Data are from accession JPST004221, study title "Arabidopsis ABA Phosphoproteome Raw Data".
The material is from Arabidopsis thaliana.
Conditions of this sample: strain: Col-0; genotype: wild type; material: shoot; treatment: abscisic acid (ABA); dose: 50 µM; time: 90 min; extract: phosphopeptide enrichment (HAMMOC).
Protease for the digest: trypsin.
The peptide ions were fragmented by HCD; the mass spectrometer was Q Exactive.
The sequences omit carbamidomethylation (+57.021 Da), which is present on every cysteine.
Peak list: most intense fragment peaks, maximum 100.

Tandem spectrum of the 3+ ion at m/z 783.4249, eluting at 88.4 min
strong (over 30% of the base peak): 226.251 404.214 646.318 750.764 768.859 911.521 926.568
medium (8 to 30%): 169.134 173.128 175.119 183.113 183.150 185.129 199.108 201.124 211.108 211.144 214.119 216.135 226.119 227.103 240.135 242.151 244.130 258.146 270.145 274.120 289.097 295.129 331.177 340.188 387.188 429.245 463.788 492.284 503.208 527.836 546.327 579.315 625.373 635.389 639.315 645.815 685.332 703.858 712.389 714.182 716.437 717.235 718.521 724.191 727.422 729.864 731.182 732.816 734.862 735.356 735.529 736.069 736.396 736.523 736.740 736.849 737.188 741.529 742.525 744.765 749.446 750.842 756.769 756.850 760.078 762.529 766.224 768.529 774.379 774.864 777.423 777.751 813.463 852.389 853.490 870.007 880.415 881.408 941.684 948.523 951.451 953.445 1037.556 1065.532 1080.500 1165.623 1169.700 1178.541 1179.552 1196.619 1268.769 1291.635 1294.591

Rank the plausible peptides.
* AAASKT(+79.97)IEVEVDKPLGLTLGQK [good]
* AAAS(+79.97)KTIEVEVDKPLGLTLGQK [speculative]

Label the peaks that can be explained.
* 546.327 = y5
* 716.437 = y7
* 926.568 = y9
* 463.788 = y9++
* 527.836 = y10++
* 1169.700 = y11
* 1268.769 = y12
* 813.463 = y15++
* 870.007 = y16++
* 712.389 = y19+++
* 736.069 = y20+++
* 214.119 = b3
* 429.245 = b5
* 852.389 = b8
* 951.451 = b9
* 1080.500 = b10
* 1179.552 = b11
* 1294.591 = b12
* 1037.556 = b20++
* 258.146 = y2-NH3
* 911.521 = y17-H3PO4++
* 625.373 = b7-H3PO4
* 853.490 = b9-H3PO4
* 1196.619 = b12-H3PO4
* 750.764 = prec-H3PO4+++
* 777.423 = prec-H2O+++
* 777.751 = prec-NH3+++